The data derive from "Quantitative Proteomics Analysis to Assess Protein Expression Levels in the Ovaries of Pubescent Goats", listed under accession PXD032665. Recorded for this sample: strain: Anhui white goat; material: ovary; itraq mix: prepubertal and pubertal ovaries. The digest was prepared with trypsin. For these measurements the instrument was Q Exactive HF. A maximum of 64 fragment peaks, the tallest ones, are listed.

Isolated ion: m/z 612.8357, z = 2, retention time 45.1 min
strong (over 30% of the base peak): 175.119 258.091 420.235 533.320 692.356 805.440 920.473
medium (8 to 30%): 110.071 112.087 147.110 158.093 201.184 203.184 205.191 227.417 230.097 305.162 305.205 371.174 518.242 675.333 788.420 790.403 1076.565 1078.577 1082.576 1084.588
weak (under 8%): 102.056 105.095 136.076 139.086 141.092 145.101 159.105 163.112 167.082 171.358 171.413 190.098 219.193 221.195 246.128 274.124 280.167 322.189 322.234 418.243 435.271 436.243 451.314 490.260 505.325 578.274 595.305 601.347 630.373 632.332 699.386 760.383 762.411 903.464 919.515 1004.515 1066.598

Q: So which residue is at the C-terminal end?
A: Arginine, R.

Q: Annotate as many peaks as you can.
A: 175.119 -> y1, 322.189 -> y2, 435.271 -> y3, 595.305 -> y4, 692.356 -> y5, 805.440 -> y6, 420.235 -> b1, 533.320 -> b2, 630.373 -> b3, 790.403 -> b4, 158.093 -> y1-NH3, 305.162 -> y2-NH3, 418.243 -> y3-NH3, 578.274 -> y4-NH3, 675.333 -> y5-NH3, 788.420 -> y6-NH3, 505.325 -> a2, 762.411 -> a4, 230.097 -> int PC(+57.02)-CO, 246.128 -> int C(+57.02)I-CO, 258.091 -> int PC(+57.02), 274.124 -> int C(+57.02)I, 371.174 -> int IPC(+57.02), 518.242 -> int PC(+57.02)IF, 112.087 -> R-NH3 immonium

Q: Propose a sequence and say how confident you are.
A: (+304.21)-DIPC(+57.02)IFR
Confidence: 99%
Alternatives: none in contention

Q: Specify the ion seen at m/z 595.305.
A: m/z 595.305, ion y4, the last 4 residues (CIFR), charge 1+.

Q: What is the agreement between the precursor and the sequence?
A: The m/z calculates to 612.8392, so the error is -5.8 ppm.

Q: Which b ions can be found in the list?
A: b1, b2, b3 and b4.

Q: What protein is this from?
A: Serine/threonine-protein kinase MRCK alpha (CDC42BPA, A0A452FL12), residues 1138 to 1144; it is shared, with other genes numbering 6.